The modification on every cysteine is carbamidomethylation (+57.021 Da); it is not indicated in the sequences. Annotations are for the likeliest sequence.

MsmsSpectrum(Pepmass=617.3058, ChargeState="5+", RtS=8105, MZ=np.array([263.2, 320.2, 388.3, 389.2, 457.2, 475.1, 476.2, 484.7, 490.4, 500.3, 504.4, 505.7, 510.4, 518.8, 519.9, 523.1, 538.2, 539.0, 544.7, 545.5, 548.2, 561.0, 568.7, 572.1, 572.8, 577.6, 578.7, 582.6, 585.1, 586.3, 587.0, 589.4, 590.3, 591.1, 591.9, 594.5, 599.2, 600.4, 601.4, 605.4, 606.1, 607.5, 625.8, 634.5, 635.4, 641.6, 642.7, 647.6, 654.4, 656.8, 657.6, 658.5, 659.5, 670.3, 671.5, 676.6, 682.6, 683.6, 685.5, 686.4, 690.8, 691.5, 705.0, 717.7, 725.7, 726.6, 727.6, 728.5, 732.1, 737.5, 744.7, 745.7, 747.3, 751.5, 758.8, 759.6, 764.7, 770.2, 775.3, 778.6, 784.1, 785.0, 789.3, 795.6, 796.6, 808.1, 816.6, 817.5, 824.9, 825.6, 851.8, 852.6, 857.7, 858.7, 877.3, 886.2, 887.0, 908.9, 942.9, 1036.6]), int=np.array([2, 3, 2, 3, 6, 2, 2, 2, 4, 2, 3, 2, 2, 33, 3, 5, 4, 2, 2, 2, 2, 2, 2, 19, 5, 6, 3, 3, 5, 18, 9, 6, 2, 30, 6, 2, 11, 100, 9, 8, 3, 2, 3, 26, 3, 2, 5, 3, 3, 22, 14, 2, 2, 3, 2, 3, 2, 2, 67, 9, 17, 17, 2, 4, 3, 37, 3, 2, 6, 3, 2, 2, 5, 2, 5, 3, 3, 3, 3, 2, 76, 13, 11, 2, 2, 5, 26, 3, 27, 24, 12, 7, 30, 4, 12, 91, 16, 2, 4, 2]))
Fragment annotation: 389.2 y3 +SFK[+8.0142] | 504.4 y4 +D | 877.3 y7 +VHH | 634.5 y10^2 +NYI | 690.8 y11^2 +L | 726.6 y12^2 +A | 784.1 y13^2 +D | 857.7 y14^2 +F | 572.1 y14^3 | 886.2 y15^2 +G | 591.1 y15^3 | 548.2 b4 | 1036.6 b9 | 518.8 b9^2 | 600.4 b10^2 +Y | 656.8 b11^2 +I | 685.5 b12^2 +G | 816.6 b14^2 +FD | 851.8 b15^2 +A
Interpretation: DR[+10.0083]HENIGFGYIGFDALNYIVHHDSFK[+8.0142], 0.99
Mods: a heavy SILAC label on R2 and a heavy SILAC label on K26
Monoisotopic mass: 3081.4852 Da
Intensity explained: 61%
Backbone bonds with an ion: 12 of 25
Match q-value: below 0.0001
Source protein: Probable endonuclease 4 (nfo, A6QHA0)
Residues: 226-251
Protein's organism: Staphylococcus aureus
Observed mass: 3081.493 Da
Order not shown by the fragments: D1-E4, N5-G9, N17-I19, V20-H22, S24-K26

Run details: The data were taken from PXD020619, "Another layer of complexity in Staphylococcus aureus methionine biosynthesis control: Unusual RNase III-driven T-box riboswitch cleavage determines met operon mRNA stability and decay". In terms of species, the sample is from Staphylococcus aureus subsp. aureus str. Newman. Proteins were digested with trypsin. Fragmentation by CID. Expect fragment mass errors of up to 0.5 m/z.